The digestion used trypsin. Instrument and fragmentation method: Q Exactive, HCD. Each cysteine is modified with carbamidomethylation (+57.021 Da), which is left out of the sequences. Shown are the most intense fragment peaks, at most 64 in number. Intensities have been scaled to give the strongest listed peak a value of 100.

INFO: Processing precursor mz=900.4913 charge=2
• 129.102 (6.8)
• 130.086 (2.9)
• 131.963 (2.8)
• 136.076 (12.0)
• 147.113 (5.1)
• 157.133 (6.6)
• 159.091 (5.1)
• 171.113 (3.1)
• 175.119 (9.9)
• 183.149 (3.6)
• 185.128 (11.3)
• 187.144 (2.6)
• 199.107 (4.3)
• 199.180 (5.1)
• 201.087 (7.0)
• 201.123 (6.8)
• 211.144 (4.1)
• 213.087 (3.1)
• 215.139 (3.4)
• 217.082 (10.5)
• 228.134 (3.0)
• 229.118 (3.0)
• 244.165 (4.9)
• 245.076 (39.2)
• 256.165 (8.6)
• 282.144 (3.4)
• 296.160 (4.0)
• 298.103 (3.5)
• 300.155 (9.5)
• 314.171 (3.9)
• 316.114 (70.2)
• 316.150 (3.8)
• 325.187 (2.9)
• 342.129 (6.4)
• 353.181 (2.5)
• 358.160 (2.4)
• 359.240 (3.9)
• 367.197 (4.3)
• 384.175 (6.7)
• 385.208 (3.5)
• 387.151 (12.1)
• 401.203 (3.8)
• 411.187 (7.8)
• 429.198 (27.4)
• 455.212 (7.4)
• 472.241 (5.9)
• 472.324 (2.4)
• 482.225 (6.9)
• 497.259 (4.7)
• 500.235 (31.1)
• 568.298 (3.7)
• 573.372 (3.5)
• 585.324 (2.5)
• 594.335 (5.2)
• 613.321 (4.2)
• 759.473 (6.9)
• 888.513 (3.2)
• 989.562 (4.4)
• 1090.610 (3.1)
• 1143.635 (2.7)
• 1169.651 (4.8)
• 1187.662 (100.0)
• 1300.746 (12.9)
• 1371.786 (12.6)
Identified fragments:
- internal AL-CO, 157.133
- internal PT-CO, 171.113
- y1, 175.119
- internal LP-CO, 183.149
- internal AL, 185.128
- internal TI-CO, 187.144
- internal PT, 199.107
- internal EA, 201.087
- internal VT, 201.123
- internal LP, 211.144
- internal TI, 215.139
- a2, 217.082
- b2, 245.076
- internal ALA, 256.165
- internal PTT-H2O, 282.144
- internal EAL-H2O, 296.160
- b3-H2O, 298.103
- internal PTT, 300.155
- internal EAL, 314.171
- b3, 316.114
- internal ESV, 316.150
- y3, 359.240
- internal EALA, 385.208
- a4, 401.203
- b4-H2O, 411.187
- b4, 429.198
- a5, 472.241
- y4, 472.324
- b5-H2O, 482.225
- b5, 500.235
- y5, 573.372
- y11-H2O++, 585.324
- y11++, 594.335
- b6, 613.321
- y7, 759.473
- y8, 888.513
- y9, 989.562
- y10, 1090.610
- y11-H2O, 1169.651
- y11, 1187.662
- y12, 1300.746
- y13, 1371.786
Best hit: DEALALPTTESVTIALR
Confidence: secure, 99%
Other possibilities: nothing close
Modifications: none
Formula: C78H134N20O28
Monoisotopic mass: 1798.9676 Da
Share of listed intensity explained: 81%
Precursor neutral mass: 1798.968 Da
Order taken from the database: D1-E2, S11-V12, A15-L16